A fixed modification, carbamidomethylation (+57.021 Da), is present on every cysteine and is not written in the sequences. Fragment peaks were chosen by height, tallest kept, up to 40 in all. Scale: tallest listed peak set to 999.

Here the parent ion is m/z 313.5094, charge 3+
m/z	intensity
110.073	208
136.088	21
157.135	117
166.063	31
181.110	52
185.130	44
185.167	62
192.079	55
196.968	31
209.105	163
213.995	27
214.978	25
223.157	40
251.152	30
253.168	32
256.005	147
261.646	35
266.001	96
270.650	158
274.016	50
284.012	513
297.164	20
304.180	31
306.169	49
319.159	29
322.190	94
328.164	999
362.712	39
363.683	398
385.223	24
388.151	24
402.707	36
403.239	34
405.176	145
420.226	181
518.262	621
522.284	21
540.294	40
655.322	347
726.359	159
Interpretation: VLAHIRDD
Probability: 0.99
Modified residues: none | Molecular formula: C40H67N13O13 | Precursor mass error: +8.8 ppm | Explained intensity: 73% | Bonds covered: 6 of 7 | Protein: Disintegrin and metalloproteinase domain-containing protein 17 (ADAM17, P78536) | Taxon: Homo sapiens
Ions assigned:
328.164	y5++
518.262	y4
363.683	y6++
655.322	y5
110.073	imm. H
420.226	y7++
209.105	internal AH
726.359	y6
405.176	y3
157.135	internal LA-CO
322.190	internal LAH
185.167	a2
181.110	internal AH-CO
185.130	internal LA
223.157	internal HI-CO
403.239	b7++
251.152	internal HI
319.159	y5-H2O++
385.223	internal IRD
388.151	y3-NH3
522.284	internal HIRD

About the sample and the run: Derived from Homo sapiens. Fragmentation used: HCD.